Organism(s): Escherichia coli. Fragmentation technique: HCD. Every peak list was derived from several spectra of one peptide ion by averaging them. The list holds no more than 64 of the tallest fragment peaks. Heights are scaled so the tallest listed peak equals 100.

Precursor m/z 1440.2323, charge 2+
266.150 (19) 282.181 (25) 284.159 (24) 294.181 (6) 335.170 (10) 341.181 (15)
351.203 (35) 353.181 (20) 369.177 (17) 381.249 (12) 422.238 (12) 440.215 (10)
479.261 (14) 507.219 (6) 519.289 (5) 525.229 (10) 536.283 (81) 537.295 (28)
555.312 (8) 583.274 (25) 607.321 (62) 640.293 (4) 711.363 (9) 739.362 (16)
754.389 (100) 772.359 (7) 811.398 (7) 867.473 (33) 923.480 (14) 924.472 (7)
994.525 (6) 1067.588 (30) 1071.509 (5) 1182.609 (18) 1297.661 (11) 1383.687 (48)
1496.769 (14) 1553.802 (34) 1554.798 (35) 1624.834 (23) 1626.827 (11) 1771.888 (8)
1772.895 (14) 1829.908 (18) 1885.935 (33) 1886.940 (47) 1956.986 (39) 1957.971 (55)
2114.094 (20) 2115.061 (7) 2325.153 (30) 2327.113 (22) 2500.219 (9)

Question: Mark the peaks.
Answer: 294.181 -> y2 +FK; 351.203 -> y3 +G; 422.238 -> y4 +A; 479.261 -> y5 +G; 536.283 -> y6 +G; 607.321 -> y7 +A; 754.389 -> y8 +F; 867.473 -> y9 +I; 1067.588 -> y11 +SL; 1182.609 -> y12 +D; 1553.802 -> y16; 1624.834 -> y17 +A; 1771.888 -> y18 +F; 1885.935 -> y20 +GG; 1956.986 -> y21 +A; 2325.153 -> y25; 282.181 -> b3 +LAP; 381.249 -> b4 +V; 555.312 -> b6 +SS; 923.480 -> b10; 994.525 -> b11 +A; 1383.687 -> b16; 1496.769 -> b17 +I; 266.150 -> PVS-H2O internal; 284.159 -> PVS internal; 369.177 -> PDGV internal; 440.215 -> PDGVA internal; 583.274 -> PVSSPD internal; 537.295 -> y6+i; 924.472 -> b10+i; 1554.798 -> y16+i; 1772.895 -> y18+i; 1886.940 -> y20+i; 1957.971 -> y21+i

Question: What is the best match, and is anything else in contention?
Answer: {"LAPVSSPDGVAGGFAGISNDSLIFAGGAGFK": "99%"}

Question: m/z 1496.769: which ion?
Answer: You are looking at b17 at m/z 1496.769, which corresponds to the first 17 residues (LAPVSSPDGVAGGFAGI), charge 1+.

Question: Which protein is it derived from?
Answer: N-acetylneuraminate epimerase (nanM, P39371), residues 253 to 283.